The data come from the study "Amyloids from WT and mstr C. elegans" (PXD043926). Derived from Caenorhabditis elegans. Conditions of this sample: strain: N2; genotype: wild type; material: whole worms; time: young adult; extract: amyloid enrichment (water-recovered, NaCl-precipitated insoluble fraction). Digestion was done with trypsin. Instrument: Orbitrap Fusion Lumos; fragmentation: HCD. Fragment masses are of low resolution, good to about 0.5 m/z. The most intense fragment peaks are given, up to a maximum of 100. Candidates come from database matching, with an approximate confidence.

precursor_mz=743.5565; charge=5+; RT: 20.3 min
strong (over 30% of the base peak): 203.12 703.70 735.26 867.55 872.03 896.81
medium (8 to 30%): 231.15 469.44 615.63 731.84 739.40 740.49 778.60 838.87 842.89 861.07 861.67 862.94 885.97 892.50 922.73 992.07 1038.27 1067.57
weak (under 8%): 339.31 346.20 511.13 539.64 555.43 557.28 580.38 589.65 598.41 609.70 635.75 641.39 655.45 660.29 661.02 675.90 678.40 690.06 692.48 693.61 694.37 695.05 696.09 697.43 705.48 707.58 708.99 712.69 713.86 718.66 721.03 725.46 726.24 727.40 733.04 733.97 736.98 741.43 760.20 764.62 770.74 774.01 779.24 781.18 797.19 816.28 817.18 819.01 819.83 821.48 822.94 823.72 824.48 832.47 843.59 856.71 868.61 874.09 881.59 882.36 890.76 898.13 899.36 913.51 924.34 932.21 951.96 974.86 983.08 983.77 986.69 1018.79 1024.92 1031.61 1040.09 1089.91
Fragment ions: no ion series assigned
Suggested sequence: no peptide assigned